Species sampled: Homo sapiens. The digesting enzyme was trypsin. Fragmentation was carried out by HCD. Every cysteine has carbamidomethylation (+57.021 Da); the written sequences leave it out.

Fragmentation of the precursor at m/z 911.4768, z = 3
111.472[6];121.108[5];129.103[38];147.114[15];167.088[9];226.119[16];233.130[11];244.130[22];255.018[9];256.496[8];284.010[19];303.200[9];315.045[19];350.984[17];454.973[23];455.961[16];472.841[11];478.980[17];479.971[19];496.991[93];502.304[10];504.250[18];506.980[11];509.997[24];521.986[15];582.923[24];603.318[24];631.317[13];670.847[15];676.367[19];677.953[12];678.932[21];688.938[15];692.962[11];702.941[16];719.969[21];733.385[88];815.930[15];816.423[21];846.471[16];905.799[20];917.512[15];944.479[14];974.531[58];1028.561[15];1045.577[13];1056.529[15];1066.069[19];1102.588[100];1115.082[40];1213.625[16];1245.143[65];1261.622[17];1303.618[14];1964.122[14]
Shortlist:
  KDPYVQMDKGVLQQGAGALGSSAQGVK | 0.99
Modified residues: none | Chemical formula: C117H194N34O39S | Calculated mass: 2731.3963 Da | Precursor error: +4.5 ppm | Explained intensity: 54% | Cleavages seen: 14 of 26 | Protein match: Palmitoyltransferase ZDHHC11 (ZDHHC11, Q9H8X9) | Residues: 288-314 | Observed mass: 2731.409 Da | Order not fixed by the main ion series: K1-D2, P3-Y4, Q6-V11, L12-Q14, A23-Q24, G25-V26
Explained peaks: {"y(13)": 1102.588, "y(8)": 733.385, "y(25)++": 1245.143, "y(11)": 974.531, "y(23)++": 1115.082, "y(1)-H2O": 129.103, "b(5)": 603.318, "b(2)": 244.130, "prec-NH3+++": 905.799, "y(7)": 676.367, "b(4)": 504.250, "b(11)": 1261.622, "y(14)-NH3": 1213.625, "y(9)": 846.471, "b(2)-H2O": 226.119, "y(1)": 147.114, "b(14)++": 815.930, "y(10)": 917.512, "y(15)-H2O++": 670.847, "b(11)++": 631.317, "y(12)": 1045.577, "y(5)": 502.304, "y(3)": 303.200}